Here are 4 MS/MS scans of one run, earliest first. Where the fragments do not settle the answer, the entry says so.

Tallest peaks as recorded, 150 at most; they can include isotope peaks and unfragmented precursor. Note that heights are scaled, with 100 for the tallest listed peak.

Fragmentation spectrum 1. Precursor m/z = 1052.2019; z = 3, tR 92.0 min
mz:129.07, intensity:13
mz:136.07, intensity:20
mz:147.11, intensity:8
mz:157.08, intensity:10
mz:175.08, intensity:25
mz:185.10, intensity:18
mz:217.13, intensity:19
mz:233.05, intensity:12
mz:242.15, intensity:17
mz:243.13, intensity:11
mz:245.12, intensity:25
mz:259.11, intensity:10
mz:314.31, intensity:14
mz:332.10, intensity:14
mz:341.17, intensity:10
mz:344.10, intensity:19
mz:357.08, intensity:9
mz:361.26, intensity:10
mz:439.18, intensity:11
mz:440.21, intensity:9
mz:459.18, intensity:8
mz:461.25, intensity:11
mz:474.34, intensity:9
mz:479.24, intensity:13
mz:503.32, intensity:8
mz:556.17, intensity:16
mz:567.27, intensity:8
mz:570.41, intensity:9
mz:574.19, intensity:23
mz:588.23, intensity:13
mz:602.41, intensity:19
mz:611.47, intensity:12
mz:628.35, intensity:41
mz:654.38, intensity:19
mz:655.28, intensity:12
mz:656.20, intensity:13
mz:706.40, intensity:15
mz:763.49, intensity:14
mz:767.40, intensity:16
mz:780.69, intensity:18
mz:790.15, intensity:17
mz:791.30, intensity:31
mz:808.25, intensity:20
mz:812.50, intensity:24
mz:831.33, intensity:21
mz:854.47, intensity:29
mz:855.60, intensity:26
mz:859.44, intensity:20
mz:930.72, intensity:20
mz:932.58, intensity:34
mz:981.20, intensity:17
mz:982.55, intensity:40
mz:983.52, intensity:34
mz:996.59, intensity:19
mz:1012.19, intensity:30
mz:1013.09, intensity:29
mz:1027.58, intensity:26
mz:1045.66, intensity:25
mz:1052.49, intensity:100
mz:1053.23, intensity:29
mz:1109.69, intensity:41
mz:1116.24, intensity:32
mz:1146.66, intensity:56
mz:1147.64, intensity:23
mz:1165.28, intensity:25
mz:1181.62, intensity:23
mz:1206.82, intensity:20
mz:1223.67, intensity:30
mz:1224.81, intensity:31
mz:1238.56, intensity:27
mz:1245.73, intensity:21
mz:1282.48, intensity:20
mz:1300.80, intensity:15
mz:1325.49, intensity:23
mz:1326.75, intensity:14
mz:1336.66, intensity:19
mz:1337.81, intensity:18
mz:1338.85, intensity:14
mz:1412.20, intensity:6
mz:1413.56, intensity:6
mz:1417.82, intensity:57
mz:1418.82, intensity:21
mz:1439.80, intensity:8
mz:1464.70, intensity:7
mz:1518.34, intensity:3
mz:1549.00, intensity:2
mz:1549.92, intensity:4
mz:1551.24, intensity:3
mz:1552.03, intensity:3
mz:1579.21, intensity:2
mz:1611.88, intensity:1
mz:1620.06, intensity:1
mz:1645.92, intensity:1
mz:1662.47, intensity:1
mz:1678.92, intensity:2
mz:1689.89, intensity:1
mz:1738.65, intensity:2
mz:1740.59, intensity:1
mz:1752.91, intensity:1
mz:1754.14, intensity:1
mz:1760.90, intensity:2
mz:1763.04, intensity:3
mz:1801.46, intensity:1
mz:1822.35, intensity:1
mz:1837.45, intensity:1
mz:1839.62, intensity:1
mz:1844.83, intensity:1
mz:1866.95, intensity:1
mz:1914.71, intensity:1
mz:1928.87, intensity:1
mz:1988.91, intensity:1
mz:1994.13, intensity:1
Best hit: EMAFIQEVEKQNELQIQIQSLSQTYR picked at isotope +1, fair; EMAFIQEVEKQN[Deamidated]ELQIQIQSLSQTYR, speculative
Fragment assignments (first sequence): immonium Y at 136.07, y1-H2O at 157.08, y1 at 175.08, a2 at 233.05, b3 at 332.10, y3 at 439.18, b4-H2O at 461.25, b4 at 479.24, y4 at 567.27, y5 at 654.38, y6 at 767.40, y13-H2O(2+) or b13-NH3(2+) at 780.69, y20(3+) at 812.50, y7 at 854.47, y8 at 982.55, y10 at 1223.67, y11 at 1336.66, y11 iso1 at 1337.81, y23(2+) at 1412.20, y12 at 1464.70, b14 at 1689.89

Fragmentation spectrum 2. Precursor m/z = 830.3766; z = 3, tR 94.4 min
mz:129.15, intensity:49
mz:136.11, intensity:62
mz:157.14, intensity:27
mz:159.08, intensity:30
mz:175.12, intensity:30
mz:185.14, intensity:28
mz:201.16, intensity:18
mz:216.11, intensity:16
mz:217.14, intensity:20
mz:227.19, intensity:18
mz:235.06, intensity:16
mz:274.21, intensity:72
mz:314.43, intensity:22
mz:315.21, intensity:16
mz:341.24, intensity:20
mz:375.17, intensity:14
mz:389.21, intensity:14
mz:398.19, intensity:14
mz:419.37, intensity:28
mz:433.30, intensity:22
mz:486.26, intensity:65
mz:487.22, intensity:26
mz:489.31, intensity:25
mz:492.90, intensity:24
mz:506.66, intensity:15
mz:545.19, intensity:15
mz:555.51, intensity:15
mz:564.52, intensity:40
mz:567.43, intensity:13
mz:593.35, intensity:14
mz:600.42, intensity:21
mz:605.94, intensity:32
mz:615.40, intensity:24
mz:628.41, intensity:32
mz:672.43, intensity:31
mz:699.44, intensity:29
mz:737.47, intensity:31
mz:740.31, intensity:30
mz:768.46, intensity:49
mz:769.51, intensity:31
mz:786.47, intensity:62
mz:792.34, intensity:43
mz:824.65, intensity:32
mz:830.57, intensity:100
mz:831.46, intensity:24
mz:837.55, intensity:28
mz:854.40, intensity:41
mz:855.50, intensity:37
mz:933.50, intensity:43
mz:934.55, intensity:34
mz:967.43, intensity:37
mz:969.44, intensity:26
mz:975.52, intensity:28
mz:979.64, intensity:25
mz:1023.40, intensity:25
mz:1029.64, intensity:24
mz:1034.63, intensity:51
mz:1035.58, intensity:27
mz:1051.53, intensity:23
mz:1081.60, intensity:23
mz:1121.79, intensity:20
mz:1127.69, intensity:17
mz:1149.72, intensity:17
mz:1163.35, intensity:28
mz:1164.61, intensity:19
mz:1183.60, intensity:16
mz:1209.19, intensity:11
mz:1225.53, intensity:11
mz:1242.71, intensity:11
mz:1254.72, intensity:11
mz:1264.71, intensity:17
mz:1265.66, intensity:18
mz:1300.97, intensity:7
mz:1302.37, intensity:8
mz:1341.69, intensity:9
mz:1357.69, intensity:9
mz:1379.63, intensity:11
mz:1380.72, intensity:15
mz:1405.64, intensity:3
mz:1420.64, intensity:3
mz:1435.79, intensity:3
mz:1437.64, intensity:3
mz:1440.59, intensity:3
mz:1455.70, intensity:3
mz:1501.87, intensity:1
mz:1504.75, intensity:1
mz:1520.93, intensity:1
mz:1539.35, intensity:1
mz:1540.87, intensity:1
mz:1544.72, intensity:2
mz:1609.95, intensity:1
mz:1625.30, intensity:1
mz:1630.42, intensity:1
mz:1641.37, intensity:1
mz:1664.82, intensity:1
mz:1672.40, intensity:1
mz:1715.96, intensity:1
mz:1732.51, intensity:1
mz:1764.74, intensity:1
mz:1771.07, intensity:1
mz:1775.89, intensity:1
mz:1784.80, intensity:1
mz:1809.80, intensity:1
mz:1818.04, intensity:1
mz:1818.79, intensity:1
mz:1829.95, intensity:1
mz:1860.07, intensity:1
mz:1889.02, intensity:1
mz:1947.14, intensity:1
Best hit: SSARSPLS[Phospho]PFDTETFNWPDVR, good; S[Phospho]SARSPLSPFDTETFNWPDVR, speculative
The doubt is over which residue is modified.
Fragment assignments (first sequence): b2-H2O or y1-H2O at 157.14, immonium W at 159.08, y1 or b2 at 175.12, y2 at 274.21, b7-H2O(2+) at 341.24, y3 at 389.21, b9-H3PO4(2+) at 433.30, y4 at 486.26, y4 iso1 at 487.22, b5 at 489.31, b10-H3PO4(2+) at 506.66, b11-H3PO4(2+) at 564.52, y5 at 672.43, b7 at 699.44, b8-H3PO4 at 768.46, b8-H3PO4 iso1 at 769.51, y6 at 786.47, precursor-H2O(3+) at 824.65, y7 at 933.50, y8 at 1034.63, y8 iso1 at 1035.58, b11-H3PO4 at 1127.69, b11 at 1225.53, y10 at 1264.71, b13-H3PO4 at 1357.69, y11 at 1379.63, b13-H2O at 1437.64, b13 at 1455.70

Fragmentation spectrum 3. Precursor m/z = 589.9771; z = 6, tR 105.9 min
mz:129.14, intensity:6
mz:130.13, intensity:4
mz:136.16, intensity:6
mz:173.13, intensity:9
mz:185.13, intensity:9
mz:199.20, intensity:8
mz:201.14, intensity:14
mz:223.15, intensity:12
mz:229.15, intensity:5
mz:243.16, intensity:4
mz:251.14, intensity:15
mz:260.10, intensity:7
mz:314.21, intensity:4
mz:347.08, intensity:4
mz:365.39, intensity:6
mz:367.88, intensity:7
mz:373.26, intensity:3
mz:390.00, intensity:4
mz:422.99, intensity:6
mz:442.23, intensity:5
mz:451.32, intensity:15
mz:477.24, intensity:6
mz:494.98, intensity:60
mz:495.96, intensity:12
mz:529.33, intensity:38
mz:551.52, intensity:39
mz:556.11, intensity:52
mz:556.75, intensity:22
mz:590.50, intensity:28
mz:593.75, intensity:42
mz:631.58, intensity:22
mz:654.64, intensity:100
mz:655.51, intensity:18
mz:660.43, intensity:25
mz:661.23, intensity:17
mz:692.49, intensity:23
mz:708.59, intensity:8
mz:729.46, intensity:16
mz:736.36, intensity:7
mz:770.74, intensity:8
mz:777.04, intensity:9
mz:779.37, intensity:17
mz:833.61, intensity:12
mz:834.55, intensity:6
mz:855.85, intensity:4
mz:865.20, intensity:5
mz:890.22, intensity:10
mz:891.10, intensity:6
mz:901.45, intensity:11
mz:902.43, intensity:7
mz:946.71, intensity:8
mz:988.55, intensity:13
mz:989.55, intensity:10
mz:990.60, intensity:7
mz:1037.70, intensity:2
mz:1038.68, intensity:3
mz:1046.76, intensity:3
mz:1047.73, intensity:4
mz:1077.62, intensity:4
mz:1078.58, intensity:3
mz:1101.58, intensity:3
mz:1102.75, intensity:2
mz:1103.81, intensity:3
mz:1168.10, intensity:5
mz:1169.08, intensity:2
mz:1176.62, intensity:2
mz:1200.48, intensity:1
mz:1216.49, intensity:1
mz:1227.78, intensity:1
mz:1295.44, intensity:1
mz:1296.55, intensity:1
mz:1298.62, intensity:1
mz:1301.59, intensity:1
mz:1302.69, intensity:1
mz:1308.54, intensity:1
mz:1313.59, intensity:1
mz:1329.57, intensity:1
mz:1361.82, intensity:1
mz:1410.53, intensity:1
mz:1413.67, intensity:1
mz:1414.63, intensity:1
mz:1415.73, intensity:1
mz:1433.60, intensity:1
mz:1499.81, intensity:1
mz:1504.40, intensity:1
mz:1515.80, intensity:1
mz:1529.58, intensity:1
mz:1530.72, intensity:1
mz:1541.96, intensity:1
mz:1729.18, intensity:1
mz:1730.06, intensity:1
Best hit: HISDLYEDLRDGHNLISLLEVLSGDSLPREK picked at isotope +1, fair; HISDLYEDLRDGHN[Deamidated]LISLLEVLSGDSLPREK, speculative; HISDLYEDLR[Deamidated]DGHNLISLLEVLSGDSLPREK, speculative
Fragment assignments (first sequence): y1-H2O at 129.14, immonium Y at 136.16, a2 at 223.15, b2 at 251.14, y7(2+) at 422.99, y8(2+) at 451.32, y9(2+) at 494.98, y4 at 529.33, y10(2+) at 551.52, b14(3+) at 556.11, b15(3+) at 593.75, b16(3+) at 631.58, b17(3+) at 660.43, y6 at 729.46, b14(2+) at 833.61, b15(2+) at 890.22, y8 at 901.45, y8 iso1 at 902.43, b16(2+) at 946.71, y9 at 988.55, y9 iso1 at 989.55, b18-H2O(2+) at 1037.70, b18(2+) at 1046.76, y10 at 1101.58, y10 iso1 at 1102.75

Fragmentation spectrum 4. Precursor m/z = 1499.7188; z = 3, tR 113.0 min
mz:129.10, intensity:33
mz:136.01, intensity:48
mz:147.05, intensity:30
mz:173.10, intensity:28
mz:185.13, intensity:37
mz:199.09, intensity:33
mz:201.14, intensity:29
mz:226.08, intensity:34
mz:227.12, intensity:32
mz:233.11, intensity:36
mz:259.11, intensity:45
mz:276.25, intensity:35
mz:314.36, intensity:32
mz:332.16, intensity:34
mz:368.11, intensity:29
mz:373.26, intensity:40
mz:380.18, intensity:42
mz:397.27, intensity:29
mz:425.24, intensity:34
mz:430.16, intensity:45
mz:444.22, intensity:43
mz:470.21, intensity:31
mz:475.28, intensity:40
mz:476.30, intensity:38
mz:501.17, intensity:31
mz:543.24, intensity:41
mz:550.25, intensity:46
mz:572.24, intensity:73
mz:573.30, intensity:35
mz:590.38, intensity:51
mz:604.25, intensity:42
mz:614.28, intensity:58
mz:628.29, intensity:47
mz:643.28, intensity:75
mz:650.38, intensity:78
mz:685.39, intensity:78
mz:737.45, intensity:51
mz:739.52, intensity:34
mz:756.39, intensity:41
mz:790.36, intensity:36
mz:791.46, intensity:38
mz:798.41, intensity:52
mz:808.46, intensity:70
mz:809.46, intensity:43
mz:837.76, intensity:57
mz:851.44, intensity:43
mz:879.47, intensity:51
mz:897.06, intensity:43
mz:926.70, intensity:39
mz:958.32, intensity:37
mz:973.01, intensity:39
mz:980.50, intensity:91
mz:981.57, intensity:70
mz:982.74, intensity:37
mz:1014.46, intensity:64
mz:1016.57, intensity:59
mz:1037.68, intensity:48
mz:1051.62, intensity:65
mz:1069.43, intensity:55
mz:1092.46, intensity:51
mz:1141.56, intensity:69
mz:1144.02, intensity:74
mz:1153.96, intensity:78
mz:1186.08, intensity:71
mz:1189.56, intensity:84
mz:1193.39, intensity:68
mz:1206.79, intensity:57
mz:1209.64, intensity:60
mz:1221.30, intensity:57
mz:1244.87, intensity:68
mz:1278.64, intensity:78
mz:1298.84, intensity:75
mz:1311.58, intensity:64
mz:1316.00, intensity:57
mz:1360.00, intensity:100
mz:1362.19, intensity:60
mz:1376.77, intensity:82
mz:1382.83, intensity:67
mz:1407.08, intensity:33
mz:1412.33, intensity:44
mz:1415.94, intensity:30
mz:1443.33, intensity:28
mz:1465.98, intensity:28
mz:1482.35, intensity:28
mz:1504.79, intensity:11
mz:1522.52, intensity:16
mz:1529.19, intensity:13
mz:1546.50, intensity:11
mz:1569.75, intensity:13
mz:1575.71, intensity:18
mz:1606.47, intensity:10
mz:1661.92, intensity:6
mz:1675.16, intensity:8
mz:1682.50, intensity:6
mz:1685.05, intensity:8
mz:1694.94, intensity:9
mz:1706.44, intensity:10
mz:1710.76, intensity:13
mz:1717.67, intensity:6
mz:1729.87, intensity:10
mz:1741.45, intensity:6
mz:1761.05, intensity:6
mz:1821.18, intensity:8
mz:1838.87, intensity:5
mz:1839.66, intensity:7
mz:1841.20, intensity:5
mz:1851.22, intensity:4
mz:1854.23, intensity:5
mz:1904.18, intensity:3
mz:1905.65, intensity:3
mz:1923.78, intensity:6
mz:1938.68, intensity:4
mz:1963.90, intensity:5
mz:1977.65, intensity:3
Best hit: ISIKTTFVEEEPIVGDWFWSEEEASVDSETCHTSRPRAK picked at isotope +1, tentative
Fragment assignments: y1-H2O at 129.10, y1 at 147.05, a2 at 173.10, b2 at 201.14, b3 or y5(2+) at 314.36, b5 at 543.24, b7 at 791.46, b17(2+) at 973.01, b23(2+) at 1376.77, b24(2+) at 1412.33, y14-NH3 or b14-NH3 at 1569.75, b28(2+) at 1606.47, b29-H2O(2+) at 1661.92, y29(2+) at 1675.16, b32(2+) at 1841.20, y34(2+) at 1977.65

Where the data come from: The sample originates from Mus musculus. Recorded for this sample: strain: TX1072 female embryonic stem cell line or derived clone; material: embryonic stem cell nuclear extract; extract: anti-FLAG immunoprecipitation, on-bead digest. Protease used: trypsin. Precursors were fragmented using HCD; instrument: Orbitrap Fusion. Low-resolution MS/MS; allow 0.5 m/z on fragment masses.